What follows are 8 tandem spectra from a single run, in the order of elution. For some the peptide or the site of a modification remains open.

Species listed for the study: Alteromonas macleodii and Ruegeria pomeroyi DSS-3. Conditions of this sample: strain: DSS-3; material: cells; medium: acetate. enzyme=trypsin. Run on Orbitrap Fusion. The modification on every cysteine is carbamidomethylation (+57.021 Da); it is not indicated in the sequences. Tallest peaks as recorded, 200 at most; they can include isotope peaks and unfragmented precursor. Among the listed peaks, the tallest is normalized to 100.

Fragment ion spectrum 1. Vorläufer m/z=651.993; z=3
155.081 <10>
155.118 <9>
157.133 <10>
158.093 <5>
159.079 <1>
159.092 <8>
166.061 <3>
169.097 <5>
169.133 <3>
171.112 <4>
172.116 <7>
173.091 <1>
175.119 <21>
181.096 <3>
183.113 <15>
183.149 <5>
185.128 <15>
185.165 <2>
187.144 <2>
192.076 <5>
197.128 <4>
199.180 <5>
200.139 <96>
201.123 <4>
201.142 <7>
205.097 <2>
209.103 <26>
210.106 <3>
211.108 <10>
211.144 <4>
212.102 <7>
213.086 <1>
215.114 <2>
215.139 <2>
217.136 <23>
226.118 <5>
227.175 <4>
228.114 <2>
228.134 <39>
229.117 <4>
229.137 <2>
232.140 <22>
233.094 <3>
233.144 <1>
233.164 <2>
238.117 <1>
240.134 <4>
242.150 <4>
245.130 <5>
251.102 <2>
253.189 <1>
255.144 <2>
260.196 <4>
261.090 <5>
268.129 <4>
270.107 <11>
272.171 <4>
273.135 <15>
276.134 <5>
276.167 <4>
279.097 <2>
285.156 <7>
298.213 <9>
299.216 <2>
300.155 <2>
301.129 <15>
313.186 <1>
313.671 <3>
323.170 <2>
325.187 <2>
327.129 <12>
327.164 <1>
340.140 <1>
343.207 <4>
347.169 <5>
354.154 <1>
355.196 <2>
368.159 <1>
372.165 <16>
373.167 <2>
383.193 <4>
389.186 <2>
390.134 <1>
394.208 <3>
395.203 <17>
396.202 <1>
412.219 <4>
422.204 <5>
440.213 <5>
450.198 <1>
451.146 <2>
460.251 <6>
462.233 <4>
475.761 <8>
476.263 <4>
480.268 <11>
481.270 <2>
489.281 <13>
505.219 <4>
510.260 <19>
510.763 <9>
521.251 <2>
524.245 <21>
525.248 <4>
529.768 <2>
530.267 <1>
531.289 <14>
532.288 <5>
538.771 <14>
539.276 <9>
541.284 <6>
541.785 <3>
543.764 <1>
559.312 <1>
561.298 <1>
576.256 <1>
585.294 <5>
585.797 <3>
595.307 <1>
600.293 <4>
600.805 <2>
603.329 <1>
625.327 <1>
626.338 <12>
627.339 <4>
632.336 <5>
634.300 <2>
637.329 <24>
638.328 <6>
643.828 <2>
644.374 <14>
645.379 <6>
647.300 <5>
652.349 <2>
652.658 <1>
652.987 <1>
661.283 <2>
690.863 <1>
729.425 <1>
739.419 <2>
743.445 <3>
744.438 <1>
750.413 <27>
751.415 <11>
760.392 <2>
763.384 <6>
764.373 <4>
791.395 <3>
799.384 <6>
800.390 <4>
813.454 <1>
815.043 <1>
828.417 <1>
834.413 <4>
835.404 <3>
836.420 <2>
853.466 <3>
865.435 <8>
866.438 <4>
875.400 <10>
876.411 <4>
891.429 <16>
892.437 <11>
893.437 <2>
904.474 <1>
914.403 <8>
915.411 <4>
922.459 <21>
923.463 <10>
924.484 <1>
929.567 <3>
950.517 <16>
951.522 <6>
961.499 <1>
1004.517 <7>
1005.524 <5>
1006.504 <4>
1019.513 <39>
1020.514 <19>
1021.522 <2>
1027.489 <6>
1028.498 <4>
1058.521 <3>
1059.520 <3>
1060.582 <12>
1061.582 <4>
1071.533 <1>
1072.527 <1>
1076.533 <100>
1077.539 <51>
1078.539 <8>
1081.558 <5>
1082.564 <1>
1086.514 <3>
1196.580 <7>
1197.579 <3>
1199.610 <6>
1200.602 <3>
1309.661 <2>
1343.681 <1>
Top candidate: FFAGDLRDPGQIAM[+15.9949]LMR (outside chance, 15%) / FFAGDLRDPGQIAMLM[+15.9949]R (outside chance, 10%)
The site of the modification is ambiguous.
Measured neutral mass: 1952.957 Da
Annotation (first sequence): y1-NH3 158.09, b9 2+ 510.26, b9 2+ isotope 510.76, b10-H2O 2+ 529.77, b10-H2O 2+ isotope 530.27, b10 2+ 538.77, b10 2+ isotope 539.28, y5 637.33, y5 isotope 638.33, y11-NH3 2+ 643.83, y6 750.41, y6 isotope 751.42, b8 922.46, b8 isotope 923.46, b9 1019.51, b9 isotope 1020.51, b9 2nd isotope 1021.52, b10-H2O 1058.52, b10-H2O isotope 1059.52, b10 1076.53, b10 isotope 1077.54, b10 2nd isotope 1078.54

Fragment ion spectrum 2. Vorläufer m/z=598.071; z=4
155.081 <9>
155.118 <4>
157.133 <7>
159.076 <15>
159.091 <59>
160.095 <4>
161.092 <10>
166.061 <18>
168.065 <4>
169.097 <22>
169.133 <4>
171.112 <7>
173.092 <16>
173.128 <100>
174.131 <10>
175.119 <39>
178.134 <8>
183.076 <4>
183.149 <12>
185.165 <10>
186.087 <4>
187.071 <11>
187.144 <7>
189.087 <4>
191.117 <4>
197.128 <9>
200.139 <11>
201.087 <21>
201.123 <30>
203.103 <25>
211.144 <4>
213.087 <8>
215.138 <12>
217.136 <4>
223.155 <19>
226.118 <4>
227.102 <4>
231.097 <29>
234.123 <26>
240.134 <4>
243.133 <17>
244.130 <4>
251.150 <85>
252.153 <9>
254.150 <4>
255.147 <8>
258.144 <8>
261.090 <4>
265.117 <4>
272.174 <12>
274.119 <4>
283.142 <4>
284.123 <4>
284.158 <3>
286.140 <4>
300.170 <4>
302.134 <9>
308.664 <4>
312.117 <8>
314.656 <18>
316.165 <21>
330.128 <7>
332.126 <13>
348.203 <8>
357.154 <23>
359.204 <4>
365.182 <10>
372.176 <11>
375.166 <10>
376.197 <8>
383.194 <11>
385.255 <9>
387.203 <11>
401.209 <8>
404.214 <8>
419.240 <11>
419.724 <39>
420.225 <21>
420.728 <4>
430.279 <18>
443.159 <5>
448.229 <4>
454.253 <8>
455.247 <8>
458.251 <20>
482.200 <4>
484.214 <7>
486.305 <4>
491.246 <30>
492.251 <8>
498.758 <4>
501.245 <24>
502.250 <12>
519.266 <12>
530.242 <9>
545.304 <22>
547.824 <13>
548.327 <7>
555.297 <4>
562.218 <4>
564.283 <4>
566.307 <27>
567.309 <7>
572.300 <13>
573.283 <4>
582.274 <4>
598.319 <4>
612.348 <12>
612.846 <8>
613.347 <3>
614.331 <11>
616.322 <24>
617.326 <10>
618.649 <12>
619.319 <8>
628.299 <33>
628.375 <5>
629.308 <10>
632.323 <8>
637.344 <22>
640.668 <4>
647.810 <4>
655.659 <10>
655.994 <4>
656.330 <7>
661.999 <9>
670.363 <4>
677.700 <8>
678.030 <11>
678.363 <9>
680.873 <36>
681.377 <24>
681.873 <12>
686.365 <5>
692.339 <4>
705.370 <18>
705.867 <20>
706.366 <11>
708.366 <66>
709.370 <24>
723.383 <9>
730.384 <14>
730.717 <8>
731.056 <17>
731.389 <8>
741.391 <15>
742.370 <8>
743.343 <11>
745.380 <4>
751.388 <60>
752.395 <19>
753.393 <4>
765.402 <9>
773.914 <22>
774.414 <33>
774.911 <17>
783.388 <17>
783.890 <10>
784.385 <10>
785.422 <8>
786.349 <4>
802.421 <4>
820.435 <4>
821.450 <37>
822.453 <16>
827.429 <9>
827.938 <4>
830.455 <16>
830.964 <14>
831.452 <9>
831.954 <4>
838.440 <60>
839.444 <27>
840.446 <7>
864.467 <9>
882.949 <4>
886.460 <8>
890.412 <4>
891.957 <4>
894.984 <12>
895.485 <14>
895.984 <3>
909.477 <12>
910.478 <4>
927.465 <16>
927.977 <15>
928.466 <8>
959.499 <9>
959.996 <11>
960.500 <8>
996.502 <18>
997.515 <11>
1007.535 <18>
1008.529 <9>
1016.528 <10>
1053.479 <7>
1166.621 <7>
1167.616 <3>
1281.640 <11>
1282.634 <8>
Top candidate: TVSALEEIWHEGGPVAATPLRR (probable, 90%)
PTMs: none
Matched intensity: 28%
Protein match: Amino acid synthesis family protein (SPO0827, Q5LV75)
Measured neutral mass: 2388.255 Da
Annotation: immonium W 159.09, immonium W isotope 160.10, a2 173.13, a2 isotope 174.13, y1 175.12, b2 201.12, int. AAT-H2O 226.12, int. VSA-H2O 240.13, int. AAT 244.13, int. GPV 254.15, int. VSA 258.14, int. LEE 372.18, y13 3+ 454.25, y11 2+ 547.82, y11 2+ isotope 548.33, y12 2+ 612.35, y12 2+ isotope 612.85, y12 2+ 2nd isotope 613.35, y18 3+ 677.70, y18 3+ isotope 678.03, y18 3+ 2nd isotope 678.36, y13 2+ 680.87, y13 2+ isotope 681.38, y13 2+ 2nd isotope 681.87, y20 3+ 730.38, y20 3+ isotope 730.72, y20 3+ 2nd isotope 731.06, y20 3+ 3rd isotope 731.39, y14-NH3 2+ 765.40, y14 2+ 773.91, y14 2+ isotope 774.41, y14 2+ 2nd isotope 774.91, y15-H2O 2+ 821.45, y15 2+ 830.46, y15 2+ isotope 830.96, y16-NH3 2+ 886.46, y16 2+ 894.98, y16 2+ isotope 895.49, y16 2+ 2nd isotope 895.98, y17 2+ 959.50, y17 2+ isotope 960.00, y17 2+ 2nd isotope 960.50, y18-NH3 2+ 1007.54
Likely interfering peptide: TSWLYDLAAR, charge 2, m/z 598.31; its peaks: b2 189.09, b3 375.17, y4 430.28, y5 545.30, y6 708.37

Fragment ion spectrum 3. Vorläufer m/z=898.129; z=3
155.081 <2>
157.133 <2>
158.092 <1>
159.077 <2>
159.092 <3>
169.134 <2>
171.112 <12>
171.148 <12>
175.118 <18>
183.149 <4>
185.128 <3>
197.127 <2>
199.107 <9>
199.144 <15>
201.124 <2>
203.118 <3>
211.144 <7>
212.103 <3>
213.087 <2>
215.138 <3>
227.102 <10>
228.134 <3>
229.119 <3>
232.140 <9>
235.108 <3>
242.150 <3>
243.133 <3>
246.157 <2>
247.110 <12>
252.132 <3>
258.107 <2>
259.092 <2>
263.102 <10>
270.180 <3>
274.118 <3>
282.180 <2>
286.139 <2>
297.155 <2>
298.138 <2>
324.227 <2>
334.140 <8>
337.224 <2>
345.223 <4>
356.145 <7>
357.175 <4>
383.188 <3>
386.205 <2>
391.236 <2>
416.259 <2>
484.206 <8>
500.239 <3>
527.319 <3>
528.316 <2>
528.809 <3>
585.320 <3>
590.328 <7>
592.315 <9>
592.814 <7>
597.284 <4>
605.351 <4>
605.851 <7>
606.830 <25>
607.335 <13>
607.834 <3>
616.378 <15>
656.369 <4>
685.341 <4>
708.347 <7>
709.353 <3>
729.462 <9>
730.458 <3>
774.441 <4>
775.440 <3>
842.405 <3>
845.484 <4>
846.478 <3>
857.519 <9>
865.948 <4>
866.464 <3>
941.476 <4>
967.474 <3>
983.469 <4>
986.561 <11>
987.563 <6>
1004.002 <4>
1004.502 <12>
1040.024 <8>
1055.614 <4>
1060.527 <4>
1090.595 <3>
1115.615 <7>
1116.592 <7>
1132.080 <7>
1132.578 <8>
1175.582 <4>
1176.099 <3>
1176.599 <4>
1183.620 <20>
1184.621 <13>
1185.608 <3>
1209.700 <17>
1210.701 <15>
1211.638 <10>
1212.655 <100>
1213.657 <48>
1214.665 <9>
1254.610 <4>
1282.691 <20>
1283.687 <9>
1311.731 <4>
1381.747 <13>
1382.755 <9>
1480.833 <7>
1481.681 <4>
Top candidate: unknown
Measured neutral mass: 2691.365 Da

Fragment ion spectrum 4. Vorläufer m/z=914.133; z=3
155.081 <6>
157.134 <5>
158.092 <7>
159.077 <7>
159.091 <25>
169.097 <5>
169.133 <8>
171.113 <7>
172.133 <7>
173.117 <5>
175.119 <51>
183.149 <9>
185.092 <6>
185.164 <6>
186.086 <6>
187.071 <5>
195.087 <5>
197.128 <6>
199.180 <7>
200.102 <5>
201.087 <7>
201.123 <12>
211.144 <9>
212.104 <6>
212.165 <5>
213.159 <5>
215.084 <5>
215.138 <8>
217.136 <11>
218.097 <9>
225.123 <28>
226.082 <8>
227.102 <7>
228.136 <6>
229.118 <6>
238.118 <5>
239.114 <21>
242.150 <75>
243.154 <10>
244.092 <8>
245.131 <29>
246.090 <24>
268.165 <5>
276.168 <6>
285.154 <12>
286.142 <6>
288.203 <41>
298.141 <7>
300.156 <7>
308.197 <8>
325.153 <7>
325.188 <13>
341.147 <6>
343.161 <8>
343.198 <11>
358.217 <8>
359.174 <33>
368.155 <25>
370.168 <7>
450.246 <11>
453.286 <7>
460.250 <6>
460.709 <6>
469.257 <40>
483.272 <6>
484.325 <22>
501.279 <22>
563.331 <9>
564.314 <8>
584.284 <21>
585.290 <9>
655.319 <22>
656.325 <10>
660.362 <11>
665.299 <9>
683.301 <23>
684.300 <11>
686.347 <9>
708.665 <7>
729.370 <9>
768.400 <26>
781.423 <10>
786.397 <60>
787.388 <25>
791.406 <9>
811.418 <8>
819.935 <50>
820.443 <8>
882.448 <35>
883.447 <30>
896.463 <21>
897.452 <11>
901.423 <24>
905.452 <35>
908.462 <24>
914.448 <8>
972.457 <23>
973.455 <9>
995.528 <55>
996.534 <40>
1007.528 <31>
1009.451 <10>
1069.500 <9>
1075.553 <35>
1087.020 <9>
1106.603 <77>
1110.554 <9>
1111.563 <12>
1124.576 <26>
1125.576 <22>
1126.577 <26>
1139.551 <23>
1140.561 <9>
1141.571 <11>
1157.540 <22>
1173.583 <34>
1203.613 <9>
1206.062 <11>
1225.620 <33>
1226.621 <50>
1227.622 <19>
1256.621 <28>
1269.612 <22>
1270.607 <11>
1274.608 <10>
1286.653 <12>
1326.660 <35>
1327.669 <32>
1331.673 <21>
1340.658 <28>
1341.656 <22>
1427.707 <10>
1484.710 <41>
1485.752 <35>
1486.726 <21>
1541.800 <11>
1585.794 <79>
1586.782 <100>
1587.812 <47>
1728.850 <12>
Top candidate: LDADGNPDVRNDVTLAGLIHKMGYR (outside chance, 30%) / RLLDM[+15.9949]GRWETLPSETVLTHEGQR (outside chance, 15%)
The evidence is split between these peptides.
Measured neutral mass: 2739.377 Da
Annotation (first sequence): y1-NH3 158.09, y1 175.12, a2 201.12, b2 229.12, b3 300.16, b11 2+ 584.28, b7-H2O 665.30, b7 683.30, b7 isotope 684.30, y6 791.41, prec-NH3 3+ 908.46, y20-NH3 2+ 1126.58, b22 2+ 1173.58, y23 2+ 1256.62
Likely interfering peptide: NMITGAAQMDGAILVVNAADGPMPQTR, charge 3, m/z 914.78; its peaks: b2 246.09, y2 276.17, b3 359.17, y4 501.28, y6 729.37, y7 786.40, y8 901.42, y9 972.46, y11 1157.54

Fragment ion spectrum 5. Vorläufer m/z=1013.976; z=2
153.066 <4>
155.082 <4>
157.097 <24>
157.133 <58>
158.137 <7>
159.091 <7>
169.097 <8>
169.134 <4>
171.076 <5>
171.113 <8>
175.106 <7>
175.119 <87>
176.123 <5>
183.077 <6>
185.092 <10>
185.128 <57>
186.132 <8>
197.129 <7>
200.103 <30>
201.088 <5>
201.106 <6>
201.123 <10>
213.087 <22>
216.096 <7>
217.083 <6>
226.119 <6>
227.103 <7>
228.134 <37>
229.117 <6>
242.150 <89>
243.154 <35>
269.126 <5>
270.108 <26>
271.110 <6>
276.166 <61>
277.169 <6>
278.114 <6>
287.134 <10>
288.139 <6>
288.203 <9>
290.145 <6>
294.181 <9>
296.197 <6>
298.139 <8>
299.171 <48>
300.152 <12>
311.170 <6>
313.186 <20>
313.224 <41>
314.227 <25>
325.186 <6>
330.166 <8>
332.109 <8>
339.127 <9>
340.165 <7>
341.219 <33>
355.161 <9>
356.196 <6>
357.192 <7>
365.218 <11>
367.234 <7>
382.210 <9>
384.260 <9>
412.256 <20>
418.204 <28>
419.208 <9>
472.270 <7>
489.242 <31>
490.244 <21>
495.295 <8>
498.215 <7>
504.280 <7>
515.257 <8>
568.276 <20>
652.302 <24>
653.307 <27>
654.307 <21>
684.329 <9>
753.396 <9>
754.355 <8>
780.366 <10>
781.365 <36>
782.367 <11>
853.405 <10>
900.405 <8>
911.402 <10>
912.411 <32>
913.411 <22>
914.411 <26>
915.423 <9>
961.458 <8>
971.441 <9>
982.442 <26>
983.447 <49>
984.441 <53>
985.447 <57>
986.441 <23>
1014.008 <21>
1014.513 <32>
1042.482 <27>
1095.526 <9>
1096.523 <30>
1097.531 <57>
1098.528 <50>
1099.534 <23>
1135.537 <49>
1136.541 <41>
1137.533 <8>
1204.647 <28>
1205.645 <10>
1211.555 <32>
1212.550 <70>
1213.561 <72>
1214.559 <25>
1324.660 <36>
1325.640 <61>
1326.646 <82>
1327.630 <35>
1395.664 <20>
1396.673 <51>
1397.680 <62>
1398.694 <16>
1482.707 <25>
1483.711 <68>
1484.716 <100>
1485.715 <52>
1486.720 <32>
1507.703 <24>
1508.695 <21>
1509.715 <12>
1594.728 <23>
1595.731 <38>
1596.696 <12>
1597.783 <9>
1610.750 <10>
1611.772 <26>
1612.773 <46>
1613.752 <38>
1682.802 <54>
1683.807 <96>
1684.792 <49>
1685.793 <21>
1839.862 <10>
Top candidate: unknown
Measured neutral mass: 2025.937 Da
Several fragments fit a peptide of similar m/z: TDLFQDAVALPPVAGFDTDAAPDGSAPSSTPGQSFDLDTR, charge 4, m/z 1013.23; its peaks: y1 175.12, b2 217.08, y2 276.17, b3 330.17, y4 504.28, y7 853.41, b9 961.46, y10 1135.54, y14 1507.70

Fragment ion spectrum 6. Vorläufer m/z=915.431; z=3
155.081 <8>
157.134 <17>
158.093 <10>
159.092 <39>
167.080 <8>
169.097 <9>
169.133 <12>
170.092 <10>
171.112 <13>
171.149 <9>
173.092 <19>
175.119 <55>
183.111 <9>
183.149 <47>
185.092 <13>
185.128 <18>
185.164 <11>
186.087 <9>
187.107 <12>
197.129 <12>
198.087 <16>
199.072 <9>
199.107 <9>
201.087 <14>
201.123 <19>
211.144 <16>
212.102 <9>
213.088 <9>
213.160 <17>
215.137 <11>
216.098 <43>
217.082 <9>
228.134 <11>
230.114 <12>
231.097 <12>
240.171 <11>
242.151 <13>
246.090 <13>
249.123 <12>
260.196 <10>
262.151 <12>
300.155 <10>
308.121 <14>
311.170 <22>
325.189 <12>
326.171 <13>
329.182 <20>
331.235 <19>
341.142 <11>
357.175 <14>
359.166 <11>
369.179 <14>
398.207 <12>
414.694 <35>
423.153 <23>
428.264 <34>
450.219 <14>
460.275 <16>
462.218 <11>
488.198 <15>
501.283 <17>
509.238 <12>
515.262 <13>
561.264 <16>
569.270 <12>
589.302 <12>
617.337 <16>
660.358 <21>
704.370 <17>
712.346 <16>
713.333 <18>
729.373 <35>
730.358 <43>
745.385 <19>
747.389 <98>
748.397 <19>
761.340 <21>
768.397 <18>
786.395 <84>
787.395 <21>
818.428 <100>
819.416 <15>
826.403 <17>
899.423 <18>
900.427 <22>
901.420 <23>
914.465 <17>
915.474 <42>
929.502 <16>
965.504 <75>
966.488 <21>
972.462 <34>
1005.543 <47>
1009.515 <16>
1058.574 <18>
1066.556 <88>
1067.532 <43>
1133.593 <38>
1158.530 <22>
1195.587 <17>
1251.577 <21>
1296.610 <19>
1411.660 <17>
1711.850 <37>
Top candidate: unknown
Measured neutral mass: 2743.271 Da
Several fragments fit a peptide of similar m/z: QSISQWLALSGYDTETFASAEEALK, charge 3, m/z 915.78; its peaks: b2 216.10, y2 260.20, b3 329.18, y3 331.24, y4 460.28, y6 660.36, y7 747.39, y8 818.43, y11 1195.59, y13 1411.66

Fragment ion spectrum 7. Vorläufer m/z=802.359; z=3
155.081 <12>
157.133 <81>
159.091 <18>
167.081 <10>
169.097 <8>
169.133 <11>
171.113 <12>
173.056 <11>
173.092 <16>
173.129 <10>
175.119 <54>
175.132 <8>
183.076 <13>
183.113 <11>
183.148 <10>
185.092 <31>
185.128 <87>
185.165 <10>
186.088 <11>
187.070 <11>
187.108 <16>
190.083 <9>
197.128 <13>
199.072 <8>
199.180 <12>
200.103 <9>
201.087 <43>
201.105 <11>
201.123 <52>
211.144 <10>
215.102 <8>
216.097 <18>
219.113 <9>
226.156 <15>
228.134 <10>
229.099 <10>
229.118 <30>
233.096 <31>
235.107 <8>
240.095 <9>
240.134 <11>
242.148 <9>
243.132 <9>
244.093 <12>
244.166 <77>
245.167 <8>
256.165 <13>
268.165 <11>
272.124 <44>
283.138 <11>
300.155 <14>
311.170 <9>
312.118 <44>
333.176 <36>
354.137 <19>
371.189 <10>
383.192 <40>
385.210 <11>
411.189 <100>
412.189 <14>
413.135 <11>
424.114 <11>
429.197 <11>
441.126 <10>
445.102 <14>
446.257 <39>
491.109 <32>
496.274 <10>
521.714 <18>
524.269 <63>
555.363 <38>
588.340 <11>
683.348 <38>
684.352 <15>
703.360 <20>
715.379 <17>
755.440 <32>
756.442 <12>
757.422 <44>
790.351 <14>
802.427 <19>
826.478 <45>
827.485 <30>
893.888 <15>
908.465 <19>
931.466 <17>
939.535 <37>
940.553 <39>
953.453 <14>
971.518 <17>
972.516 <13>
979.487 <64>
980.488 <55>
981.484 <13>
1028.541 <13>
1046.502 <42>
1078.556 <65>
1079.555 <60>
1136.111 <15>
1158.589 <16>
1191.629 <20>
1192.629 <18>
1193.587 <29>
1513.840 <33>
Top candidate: no reliable match
Measured neutral mass: 2404.055 Da

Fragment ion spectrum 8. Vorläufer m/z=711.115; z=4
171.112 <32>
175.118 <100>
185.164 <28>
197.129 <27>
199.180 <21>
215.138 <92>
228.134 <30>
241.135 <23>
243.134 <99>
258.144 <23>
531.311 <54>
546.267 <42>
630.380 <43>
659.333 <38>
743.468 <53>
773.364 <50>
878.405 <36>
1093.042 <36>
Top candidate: GLTSHYNPPVKGDMEEITELVAAIEK (uncertain, 60%)
Measured neutral mass: 2840.431 Da
Annotation: b2 171.11, y2-H2O 258.14, y5 531.31, y6 630.38, y7 743.47, b7 773.36, b16 2+ 878.41